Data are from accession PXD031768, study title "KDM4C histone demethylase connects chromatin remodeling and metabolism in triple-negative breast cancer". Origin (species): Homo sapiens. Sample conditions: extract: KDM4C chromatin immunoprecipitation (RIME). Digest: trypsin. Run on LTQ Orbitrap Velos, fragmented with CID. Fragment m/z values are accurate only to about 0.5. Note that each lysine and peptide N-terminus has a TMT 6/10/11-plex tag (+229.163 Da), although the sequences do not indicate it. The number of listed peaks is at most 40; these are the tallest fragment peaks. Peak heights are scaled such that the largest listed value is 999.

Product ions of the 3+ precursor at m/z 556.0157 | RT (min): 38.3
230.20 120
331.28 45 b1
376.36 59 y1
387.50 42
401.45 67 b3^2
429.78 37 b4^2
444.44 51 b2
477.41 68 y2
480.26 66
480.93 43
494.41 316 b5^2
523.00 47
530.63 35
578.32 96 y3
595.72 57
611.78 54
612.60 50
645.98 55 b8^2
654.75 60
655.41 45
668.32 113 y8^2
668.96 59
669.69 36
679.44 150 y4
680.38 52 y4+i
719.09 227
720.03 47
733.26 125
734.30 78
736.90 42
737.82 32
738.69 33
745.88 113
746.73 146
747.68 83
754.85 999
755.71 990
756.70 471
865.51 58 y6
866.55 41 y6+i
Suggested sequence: TLKGETTTK
Est. probability: 99%
Not ruled out: none
Molecular formula: C65[13C]12H135N14[15N]3O22
Intensity explained: 23%
Bond coverage: 8 of 8
Source protein: Immunoglobulin G-binding protein G (spg, P06654)
Protein's organism: Streptococcus sp.